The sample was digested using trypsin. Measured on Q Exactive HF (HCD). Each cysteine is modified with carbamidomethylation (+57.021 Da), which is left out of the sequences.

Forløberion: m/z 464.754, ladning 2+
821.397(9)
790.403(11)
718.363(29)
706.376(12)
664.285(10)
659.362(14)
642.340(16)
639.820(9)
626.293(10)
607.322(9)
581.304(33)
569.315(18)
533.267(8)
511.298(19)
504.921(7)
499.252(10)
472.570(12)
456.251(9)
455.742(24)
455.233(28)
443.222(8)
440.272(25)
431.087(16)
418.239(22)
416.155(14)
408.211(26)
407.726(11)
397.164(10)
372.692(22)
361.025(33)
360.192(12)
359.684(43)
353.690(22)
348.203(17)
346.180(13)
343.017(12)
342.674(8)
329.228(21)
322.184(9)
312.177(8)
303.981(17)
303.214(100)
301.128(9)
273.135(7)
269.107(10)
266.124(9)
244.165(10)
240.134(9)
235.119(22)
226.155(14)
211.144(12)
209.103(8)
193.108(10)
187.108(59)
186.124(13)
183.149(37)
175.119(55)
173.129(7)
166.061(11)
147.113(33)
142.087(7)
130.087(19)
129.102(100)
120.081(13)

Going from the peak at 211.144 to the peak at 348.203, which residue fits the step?
Observed 137.059, residue mass 137.059, matched to histidine (H).

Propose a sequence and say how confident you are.
LPHYN(+0.98)KR, 99%

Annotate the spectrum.
175.12 y(1)+, 183.15 a(2)+, 211.14 b(2)+, 303.21 y(2)+, 348.20 b(3)+, 359.68 y(5)++, 408.21 y(6)++, 416.16 int(HYN(+0.98)), 418.24 y(3)+, 581.30 y(4)+, 626.29 b(5)+, 718.36 y(5)+

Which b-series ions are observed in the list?
b2, b3 and b5.

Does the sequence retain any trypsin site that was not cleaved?
1: after K6.